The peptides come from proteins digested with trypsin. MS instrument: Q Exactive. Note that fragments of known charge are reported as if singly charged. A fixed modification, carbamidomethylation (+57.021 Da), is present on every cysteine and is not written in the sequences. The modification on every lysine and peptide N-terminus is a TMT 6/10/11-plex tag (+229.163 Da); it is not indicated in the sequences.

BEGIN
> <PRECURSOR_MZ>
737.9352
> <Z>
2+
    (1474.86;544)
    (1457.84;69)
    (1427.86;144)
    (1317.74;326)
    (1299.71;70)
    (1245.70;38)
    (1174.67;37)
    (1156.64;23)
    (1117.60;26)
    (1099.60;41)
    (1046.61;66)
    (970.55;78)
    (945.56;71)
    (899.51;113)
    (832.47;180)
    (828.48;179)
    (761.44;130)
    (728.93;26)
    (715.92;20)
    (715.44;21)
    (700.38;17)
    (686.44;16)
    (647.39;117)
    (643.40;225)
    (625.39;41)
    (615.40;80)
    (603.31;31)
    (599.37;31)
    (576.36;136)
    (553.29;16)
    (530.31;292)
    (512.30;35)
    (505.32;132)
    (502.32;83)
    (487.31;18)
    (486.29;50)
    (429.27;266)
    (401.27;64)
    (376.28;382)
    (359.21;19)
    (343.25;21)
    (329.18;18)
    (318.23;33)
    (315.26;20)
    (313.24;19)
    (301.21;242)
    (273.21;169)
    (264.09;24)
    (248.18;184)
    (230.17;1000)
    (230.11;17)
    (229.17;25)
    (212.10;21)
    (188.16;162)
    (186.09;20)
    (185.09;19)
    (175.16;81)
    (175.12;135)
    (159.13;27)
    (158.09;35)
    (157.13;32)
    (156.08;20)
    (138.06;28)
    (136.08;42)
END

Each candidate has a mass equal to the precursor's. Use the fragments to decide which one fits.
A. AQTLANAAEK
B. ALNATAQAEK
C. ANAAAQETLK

A

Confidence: 99%
Fragment annotation:
ion	m/z
intact tag	230.17
precursor	1474.86
y1	376.28
b3	530.31
b2	429.27
b1	301.21
b4	643.40
y6	832.47
b6	828.48
a1	273.21
y3	576.36
y2	505.32
y5	761.44
y4	647.39
b7	899.51
a3	502.32
a4	615.40
b8	970.55
y7	945.56
y8	1046.61
a2	401.27
b9	1099.60
b4-18	625.39
y9	1174.67
b3-18	512.30
internal-AN-28	158.09
precursor-18^2+	728.93
internal-QT-18	212.10
internal-AN	186.09
y2-18	487.31
internal-QT	230.11